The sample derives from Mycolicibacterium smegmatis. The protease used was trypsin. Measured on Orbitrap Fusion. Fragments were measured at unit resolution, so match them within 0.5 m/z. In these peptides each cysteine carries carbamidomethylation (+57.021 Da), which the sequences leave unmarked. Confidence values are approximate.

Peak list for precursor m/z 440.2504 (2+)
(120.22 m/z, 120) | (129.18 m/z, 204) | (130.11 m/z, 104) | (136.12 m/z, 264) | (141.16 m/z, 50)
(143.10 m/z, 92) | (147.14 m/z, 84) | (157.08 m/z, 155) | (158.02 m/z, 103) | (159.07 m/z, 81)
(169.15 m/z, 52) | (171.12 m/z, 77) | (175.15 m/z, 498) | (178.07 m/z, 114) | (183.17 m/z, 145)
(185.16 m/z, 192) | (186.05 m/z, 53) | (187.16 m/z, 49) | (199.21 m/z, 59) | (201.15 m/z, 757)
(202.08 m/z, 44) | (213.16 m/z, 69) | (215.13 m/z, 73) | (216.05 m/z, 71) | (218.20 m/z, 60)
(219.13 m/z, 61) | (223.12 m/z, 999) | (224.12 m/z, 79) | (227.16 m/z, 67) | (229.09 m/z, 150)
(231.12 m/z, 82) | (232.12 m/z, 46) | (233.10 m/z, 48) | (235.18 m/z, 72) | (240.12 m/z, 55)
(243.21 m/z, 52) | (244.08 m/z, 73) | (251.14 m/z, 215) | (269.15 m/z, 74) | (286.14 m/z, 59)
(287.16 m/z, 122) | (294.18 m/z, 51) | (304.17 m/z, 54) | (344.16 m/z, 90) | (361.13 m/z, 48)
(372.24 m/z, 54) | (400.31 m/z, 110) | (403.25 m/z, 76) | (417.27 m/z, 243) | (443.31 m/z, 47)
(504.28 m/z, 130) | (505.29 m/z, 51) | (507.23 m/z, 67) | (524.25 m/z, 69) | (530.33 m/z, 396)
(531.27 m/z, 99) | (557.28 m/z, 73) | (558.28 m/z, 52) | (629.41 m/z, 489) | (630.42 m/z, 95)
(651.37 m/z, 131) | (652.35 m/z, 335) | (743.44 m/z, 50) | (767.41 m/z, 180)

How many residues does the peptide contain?
It contains 7 residues.

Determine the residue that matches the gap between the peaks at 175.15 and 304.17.
Difference 129.02, in line with glutamate (E) (residue mass 129.04).

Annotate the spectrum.
imm Y (136.12), y1-H2O (157.08), y1 (175.15), a2 (223.12), b2-H2O (233.10), b2 (251.14), y2-H2O (286.14), y2-NH3 (287.16), y2 (304.17), y3-NH3 (400.31), y3 (417.27), y4 (530.33), y4 isotope (531.27), y5 (629.41), y5 isotope (630.42)

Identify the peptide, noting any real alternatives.
SYVILER (0.99)

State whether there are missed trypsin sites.
None present.

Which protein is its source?
FAD-containing monooxygenase EthA (ethA, A0R665), residues 31 to 37.

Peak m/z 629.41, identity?
m/z 629.41 represents y5, namely the last 5 residues (VILER), charge 1+.